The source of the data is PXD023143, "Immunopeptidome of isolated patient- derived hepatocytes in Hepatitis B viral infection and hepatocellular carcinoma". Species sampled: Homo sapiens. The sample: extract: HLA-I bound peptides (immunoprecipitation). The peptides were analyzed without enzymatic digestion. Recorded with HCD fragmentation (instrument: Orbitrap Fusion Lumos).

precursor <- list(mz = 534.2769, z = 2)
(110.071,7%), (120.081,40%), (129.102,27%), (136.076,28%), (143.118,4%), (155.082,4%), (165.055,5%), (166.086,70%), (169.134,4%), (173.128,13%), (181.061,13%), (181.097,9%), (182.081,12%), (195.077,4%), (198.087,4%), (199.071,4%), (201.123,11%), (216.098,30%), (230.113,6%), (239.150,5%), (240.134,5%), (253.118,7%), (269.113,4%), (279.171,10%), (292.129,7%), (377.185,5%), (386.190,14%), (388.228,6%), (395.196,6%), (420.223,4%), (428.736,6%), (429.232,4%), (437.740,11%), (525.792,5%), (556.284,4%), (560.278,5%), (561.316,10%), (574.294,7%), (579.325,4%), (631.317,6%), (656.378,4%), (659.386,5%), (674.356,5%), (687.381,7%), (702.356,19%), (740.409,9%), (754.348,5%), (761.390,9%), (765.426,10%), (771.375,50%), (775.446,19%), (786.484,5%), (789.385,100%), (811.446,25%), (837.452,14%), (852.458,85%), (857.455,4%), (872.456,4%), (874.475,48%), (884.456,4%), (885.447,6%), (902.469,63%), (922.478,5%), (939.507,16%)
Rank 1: SQSTRAASIF (prob. 0.99)
Modifications: none | Theoretical neutral mass: 1066.5407 Da | Explained intensity: 65% | Bonds covered: 7 of 9 | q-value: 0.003 | Protein: Eukaryotic translation initiation factor 4B (EIF4B, P23588) | Protein positions: 352-361 | Measured neutral mass: 1066.539 Da | Order not fixed by the main ion series: S1-Q2, T4-R5
Interpreted peaks: 789.385 -> b8 | 852.458 -> y8 | 166.086 -> y1 | 902.469 -> b9 | 771.375 -> b8-H2O | 874.475 -> a9 | 120.081 -> Imm-F | 216.098 -> b2 | 702.356 -> b7 | 386.190 -> b8-H2O 2+ | 173.128 -> int(SI-CO) | 201.123 -> int(SI) | 279.171 -> y2 | 765.426 -> y7 | 761.390 -> a8 | 631.317 -> b6 | 885.447 -> b9-NH3 | 395.196 -> b8 2+ | 230.113 -> int(AAS) | 560.278 -> b5 | 674.356 -> a7 | 199.071 -> b2-NH3 | 884.456 -> b9-H2O | 198.087 -> b2-H2O